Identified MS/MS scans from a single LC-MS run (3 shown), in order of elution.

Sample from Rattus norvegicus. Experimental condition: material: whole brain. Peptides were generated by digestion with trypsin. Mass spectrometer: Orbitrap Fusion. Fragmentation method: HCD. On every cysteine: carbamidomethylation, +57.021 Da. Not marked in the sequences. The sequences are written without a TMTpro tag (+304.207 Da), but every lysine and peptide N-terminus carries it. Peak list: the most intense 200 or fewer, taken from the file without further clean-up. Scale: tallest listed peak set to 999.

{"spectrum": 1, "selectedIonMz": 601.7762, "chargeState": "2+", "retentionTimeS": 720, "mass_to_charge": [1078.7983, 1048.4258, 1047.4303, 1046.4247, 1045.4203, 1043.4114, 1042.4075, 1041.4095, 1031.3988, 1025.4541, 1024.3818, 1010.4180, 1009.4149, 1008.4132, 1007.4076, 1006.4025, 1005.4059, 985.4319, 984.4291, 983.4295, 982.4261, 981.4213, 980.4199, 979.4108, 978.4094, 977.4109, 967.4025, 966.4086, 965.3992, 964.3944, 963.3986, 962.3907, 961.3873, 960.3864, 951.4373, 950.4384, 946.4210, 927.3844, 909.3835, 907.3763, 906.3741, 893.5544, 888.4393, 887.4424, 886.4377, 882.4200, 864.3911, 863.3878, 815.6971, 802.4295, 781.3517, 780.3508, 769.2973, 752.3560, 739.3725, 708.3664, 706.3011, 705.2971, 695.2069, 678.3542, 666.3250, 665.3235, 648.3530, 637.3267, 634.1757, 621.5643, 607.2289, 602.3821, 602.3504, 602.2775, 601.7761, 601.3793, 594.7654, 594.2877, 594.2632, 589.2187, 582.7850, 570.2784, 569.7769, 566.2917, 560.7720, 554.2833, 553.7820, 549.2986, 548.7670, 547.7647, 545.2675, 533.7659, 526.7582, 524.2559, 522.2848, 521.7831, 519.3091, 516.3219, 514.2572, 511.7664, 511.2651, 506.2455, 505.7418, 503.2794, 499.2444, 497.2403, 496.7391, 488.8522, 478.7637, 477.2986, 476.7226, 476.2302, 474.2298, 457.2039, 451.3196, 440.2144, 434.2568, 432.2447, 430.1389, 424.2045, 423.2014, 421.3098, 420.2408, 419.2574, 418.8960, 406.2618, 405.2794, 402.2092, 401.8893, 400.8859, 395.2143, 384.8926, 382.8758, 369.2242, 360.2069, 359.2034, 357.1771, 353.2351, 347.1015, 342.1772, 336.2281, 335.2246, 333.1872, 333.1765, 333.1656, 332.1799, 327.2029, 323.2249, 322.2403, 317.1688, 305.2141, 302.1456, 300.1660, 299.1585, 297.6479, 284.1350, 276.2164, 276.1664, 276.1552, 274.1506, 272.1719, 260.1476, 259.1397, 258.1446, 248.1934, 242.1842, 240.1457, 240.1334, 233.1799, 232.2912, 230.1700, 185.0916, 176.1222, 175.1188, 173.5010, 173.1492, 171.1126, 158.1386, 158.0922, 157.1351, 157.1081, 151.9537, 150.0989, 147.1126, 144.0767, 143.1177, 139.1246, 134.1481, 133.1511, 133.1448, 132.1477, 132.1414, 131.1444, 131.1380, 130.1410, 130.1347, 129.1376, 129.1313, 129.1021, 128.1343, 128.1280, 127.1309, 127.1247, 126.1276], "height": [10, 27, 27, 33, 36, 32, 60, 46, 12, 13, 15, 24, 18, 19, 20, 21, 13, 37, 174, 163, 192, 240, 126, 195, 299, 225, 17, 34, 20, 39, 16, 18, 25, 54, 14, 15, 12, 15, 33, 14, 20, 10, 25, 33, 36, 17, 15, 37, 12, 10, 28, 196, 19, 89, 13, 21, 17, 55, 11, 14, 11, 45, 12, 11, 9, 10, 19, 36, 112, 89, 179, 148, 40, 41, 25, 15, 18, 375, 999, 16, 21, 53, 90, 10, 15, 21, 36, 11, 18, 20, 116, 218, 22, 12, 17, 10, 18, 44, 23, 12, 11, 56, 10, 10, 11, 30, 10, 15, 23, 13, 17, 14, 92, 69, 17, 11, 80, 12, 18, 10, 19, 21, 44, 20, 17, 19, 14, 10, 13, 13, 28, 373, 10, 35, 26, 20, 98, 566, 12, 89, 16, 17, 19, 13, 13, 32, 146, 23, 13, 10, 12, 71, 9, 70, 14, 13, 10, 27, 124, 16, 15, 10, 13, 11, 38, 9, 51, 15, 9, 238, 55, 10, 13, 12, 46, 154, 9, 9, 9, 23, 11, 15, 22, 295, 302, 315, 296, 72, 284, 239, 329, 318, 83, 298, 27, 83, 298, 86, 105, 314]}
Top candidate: ECADM(ox)TR
Match confidence: near certain, 99%
Modified residues: oxidation on M5
Intensity explained: 55%
Cleavages seen: 6 of 6
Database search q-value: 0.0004
Order not fixed by the main ion series: none
Peak labels: 175.12 (y1+), 276.17 (y2+), 423.20 (y3+), 769.30 (y6+), 434.26 (b1+), 594.29 (b2+), 665.32 (b3+), 780.35 (b4+), 927.38 (b5+), 157.11 (y1-H2O+), 158.09 (y1-NH3+), 259.14 (y2-NH3+), 359.20 (y3-CH4SO+), 474.23 (y4-CH4SO+), 545.27 (y5-CH4SO+), 705.30 (y6-CH4SO+), 863.39 (b5-CH4SO+), 909.38 (b5-H2O+), 1010.42 (b6-H2O+), 406.26 (a1+), 566.29 (a2+), 637.33 (a3+), 752.36 (a4+), 569.78 (p-CH4SO++), 601.78 (p++), 305.21 (whole tag), 126.13 (reporter ion), 127.12 (reporter ion), 127.13 (reporter ion), 128.13 (reporter ion), 128.13 (reporter ion), 129.13 (reporter ion), 129.14 (reporter ion), 130.13 (reporter ion), 130.14 (reporter ion), 131.14 (reporter ion), 131.14 (reporter ion), 132.14 (reporter ion), 132.15 (reporter ion), 133.14 (reporter ion), 133.15 (reporter ion), 134.15 (reporter ion), 176.12 (y1+ iso1), 360.21 (y3-CH4SO+ iso1), 424.20 (y3+ iso1), 570.28 (p-CH4SO++ iso1), 602.28 (p++ iso1), 666.33 (b3+ iso1), 706.30 (y6-CH4SO+ iso1), 781.35 (b4+ iso1), 864.39 (b5-CH4SO+ iso1)

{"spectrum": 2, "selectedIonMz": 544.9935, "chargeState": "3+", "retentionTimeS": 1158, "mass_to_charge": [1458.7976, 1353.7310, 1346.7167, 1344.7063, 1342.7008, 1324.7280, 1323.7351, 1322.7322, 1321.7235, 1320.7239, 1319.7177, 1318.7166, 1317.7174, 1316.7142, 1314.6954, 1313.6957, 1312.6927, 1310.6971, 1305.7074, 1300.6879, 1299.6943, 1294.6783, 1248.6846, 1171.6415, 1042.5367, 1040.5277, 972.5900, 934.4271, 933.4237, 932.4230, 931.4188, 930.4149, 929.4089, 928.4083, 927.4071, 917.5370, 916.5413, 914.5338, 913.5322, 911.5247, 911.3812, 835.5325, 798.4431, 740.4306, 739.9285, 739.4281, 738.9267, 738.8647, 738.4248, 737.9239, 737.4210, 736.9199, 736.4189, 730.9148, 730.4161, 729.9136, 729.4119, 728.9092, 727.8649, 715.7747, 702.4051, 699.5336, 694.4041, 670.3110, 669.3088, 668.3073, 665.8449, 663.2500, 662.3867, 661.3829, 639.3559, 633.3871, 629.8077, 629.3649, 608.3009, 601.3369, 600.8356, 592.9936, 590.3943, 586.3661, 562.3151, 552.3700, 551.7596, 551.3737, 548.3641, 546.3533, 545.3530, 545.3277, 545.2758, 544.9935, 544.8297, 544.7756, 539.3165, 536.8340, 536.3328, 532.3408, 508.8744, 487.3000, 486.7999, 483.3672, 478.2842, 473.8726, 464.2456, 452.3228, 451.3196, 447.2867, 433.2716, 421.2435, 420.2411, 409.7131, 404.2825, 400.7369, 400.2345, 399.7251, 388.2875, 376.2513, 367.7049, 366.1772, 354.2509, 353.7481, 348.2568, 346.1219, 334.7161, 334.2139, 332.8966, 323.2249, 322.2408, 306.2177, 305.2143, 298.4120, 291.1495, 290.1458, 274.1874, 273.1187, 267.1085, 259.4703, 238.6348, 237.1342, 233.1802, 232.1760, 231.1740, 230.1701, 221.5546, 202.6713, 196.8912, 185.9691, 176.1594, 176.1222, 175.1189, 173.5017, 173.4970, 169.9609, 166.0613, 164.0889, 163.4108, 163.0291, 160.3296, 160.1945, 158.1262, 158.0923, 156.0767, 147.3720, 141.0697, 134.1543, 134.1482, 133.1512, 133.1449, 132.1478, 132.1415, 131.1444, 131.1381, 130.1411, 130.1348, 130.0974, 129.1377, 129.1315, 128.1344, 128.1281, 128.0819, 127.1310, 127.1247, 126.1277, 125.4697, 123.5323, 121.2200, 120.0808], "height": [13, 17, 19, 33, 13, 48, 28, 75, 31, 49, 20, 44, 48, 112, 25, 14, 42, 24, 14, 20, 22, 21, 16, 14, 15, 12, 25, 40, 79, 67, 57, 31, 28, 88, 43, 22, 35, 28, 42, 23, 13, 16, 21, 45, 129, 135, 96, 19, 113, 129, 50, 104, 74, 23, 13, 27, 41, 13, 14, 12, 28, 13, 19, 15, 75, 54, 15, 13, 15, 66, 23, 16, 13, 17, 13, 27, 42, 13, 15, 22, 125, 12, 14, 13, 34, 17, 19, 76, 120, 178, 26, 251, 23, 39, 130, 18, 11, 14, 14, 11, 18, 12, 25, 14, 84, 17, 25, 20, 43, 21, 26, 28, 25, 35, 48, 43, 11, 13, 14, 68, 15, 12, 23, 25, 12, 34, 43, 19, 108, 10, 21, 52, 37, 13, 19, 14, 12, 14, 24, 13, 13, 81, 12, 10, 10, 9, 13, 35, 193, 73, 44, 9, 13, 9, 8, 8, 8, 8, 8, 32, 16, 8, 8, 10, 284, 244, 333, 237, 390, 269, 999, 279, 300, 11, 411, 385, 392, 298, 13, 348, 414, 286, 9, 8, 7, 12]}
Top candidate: AADVHEVRK
Match confidence: near certain, 99%
Modified residues: only the fixed ones
Intensity explained: 60%
Cleavages seen: 7 of 8
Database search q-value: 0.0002
Order not fixed by the main ion series: V7-R8
Peak labels: 451.32 (y1+), 353.75 (y3++), 835.53 (y4+), 972.59 (y5+), 486.80 (y5++), 536.33 (y6++), 629.36 (y8++), 376.25 (b1+), 447.29 (b2+), 562.32 (b3+), 661.38 (b4+), 798.44 (b5+), 399.73 (b5++), 464.25 (b6++), 590.39 (y2-NH3+), 478.28 (y5-NH3++), 348.26 (a1+), 633.39 (a4+), 539.32 (p-NH3+++), 544.99 (p+++), 305.21 (whole tag), 126.13 (reporter ion), 127.12 (reporter ion), 127.13 (reporter ion), 128.13 (reporter ion), 128.13 (reporter ion), 129.13 (reporter ion), 129.14 (reporter ion), 130.13 (reporter ion), 130.14 (reporter ion), 131.14 (reporter ion), 131.14 (reporter ion), 132.14 (reporter ion), 132.15 (reporter ion), 133.14 (reporter ion), 133.15 (reporter ion), 134.15 (reporter ion), 134.15 (reporter ion), 306.22 (whole tag iso1), 354.25 (y3++ iso1), 452.32 (y1+ iso1), 487.30 (y5++ iso1), 536.83 (y6++ iso1), 545.33 (p+++ iso1), 662.39 (b4+ iso1)

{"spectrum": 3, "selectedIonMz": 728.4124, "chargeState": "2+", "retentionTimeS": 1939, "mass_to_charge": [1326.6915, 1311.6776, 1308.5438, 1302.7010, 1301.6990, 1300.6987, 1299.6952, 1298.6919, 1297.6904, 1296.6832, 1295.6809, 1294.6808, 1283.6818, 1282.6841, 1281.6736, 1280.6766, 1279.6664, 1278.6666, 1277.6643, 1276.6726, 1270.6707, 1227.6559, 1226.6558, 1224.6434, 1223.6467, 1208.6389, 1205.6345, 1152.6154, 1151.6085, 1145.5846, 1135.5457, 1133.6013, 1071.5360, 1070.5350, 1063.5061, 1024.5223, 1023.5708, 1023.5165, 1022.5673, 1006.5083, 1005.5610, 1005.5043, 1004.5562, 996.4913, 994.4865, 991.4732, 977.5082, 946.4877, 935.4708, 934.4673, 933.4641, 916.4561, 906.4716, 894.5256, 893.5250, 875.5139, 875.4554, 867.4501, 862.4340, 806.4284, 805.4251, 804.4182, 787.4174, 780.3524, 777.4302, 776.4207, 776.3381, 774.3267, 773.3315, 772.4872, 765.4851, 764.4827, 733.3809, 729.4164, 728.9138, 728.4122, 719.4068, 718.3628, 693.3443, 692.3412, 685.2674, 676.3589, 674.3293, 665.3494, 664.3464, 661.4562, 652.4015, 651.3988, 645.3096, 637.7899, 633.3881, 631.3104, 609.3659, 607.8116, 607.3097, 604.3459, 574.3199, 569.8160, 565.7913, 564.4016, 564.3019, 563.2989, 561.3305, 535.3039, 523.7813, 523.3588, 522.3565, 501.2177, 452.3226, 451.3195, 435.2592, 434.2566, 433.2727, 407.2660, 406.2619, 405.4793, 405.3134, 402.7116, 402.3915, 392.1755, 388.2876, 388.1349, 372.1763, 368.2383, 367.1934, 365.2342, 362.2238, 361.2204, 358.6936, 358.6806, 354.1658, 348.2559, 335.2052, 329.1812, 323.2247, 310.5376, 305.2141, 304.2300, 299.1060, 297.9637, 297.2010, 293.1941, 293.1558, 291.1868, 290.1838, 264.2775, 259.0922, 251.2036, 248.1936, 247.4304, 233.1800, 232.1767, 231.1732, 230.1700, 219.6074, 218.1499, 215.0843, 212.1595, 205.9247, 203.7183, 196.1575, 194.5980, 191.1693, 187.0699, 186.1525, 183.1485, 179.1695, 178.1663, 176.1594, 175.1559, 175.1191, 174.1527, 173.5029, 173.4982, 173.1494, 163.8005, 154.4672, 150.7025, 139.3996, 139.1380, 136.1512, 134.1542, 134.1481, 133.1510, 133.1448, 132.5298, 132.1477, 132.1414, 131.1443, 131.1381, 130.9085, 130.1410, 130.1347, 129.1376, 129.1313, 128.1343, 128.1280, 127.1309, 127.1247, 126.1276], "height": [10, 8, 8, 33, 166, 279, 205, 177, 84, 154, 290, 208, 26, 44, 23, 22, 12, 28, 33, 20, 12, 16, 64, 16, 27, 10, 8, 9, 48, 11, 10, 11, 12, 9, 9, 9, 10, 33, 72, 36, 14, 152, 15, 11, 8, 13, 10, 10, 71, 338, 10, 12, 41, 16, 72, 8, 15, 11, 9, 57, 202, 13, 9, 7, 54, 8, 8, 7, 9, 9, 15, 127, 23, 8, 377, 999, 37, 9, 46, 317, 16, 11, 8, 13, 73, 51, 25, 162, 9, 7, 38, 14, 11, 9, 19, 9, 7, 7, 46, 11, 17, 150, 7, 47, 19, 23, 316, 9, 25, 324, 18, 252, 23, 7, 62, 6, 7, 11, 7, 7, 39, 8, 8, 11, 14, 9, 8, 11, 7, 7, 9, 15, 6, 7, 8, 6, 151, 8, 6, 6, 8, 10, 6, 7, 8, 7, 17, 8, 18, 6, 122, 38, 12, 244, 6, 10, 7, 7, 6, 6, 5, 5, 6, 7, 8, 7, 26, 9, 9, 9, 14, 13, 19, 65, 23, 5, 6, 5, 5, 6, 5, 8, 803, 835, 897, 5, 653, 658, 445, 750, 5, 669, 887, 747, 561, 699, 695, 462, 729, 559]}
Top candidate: EEELEAK
Match confidence: near certain, 99%
Modified residues: only the fixed ones
Intensity explained: 81%
Cleavages seen: 6 of 6
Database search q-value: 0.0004
Order not fixed by the main ion series: none
Peak labels: 451.32 (y1+), 522.36 (y2+), 651.40 (y3+), 764.48 (y4+), 893.53 (y5+), 1022.57 (y6+), 434.26 (b1+), 563.30 (b2+), 692.34 (b3+), 805.43 (b4+), 934.47 (b5+), 1005.50 (b6+), 633.39 (y3-H2O+), 875.51 (y5-H2O+), 1004.56 (y6-H2O+), 674.33 (b3-H2O+), 787.42 (b4-H2O+), 916.46 (b5-H2O+), 406.26 (a1+), 535.30 (a2+), 664.35 (a3+), 777.43 (a4+), 906.47 (a5+), 977.51 (a6+), 719.41 (p-H2O++), 728.41 (p++), 259.09 (int EE), 354.17 (int EEL-H2O), 372.18 (int EEL), 501.22 (int EELE), 305.21 (whole tag), 126.13 (reporter ion), 127.12 (reporter ion), 127.13 (reporter ion), 128.13 (reporter ion), 128.13 (reporter ion), 129.13 (reporter ion), 129.14 (reporter ion), 130.13 (reporter ion), 130.14 (reporter ion), 131.14 (reporter ion), 131.14 (reporter ion), 132.14 (reporter ion), 132.15 (reporter ion), 133.14 (reporter ion), 133.15 (reporter ion), 134.15 (reporter ion), 134.15 (reporter ion), 407.27 (a1+ iso1), 435.26 (b1+ iso1), 452.32 (y1+ iso1), 523.36 (y2+ iso1), 564.30 (b2+ iso1), 652.40 (y3+ iso1), 665.35 (a3+ iso1), 693.34 (b3+ iso1), 728.91 (p++ iso1), 729.42 (p++ iso2), 765.49 (y4+ iso1), 806.43 (b4+ iso1), 894.53 (y5+ iso1), 935.47 (b5+ iso1), 1005.56 (y6-H2O+ iso1), 1006.51 (b6+ iso1), 1023.57 (y6+ iso1)